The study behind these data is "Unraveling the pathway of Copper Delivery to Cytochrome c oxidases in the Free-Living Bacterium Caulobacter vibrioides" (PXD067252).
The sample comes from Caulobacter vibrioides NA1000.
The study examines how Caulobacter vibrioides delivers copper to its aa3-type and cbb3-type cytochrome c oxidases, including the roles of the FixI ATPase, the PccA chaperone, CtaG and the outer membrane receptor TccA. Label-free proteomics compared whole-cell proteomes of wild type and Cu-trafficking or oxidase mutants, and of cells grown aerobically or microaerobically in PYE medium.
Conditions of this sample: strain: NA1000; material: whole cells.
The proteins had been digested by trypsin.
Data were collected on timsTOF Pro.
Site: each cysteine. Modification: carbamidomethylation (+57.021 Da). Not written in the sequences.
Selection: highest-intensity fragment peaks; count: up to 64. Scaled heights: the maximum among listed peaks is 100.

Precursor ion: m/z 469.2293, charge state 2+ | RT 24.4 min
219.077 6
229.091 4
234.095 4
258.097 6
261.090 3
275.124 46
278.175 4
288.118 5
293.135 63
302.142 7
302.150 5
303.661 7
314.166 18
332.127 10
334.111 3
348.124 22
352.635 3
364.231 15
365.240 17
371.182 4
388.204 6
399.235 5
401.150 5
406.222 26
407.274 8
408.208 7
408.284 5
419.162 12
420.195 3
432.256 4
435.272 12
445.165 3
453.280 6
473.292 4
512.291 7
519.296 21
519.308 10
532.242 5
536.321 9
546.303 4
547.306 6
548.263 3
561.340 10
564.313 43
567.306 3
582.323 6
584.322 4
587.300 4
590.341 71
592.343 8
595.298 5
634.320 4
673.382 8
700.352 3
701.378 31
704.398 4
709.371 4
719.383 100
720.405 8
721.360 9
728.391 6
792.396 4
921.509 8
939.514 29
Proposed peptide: SMEALIHH
How sure: near certain, 98%
Chemical formula: C40H64N12O12S; Monoisotopic mass: 936.4487 Da; Matched intensity: 55%; Bonds covered: 5 of 7; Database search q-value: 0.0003; Source protein: NADH-quinone oxidoreductase subunit D (nuoD, Q9A6X4); Taxon: Caulobacter vibrioides; Observed mass: 936.444 Da
Fragment annotation: b2+ = 219.077, internal ME = 261.090, y2-H2O+ = 275.124, y2+ = 293.135, internal MEA = 332.127, b3+ = 348.124, internal LIH = 364.231, b4-H2O+ = 401.150, y3+ = 406.222, b4+ = 419.162, internal ALIH = 435.272, y4+ = 519.308, b5+ = 532.242, y5+ = 590.341, y6-H2O+ = 701.378, y6+ = 719.383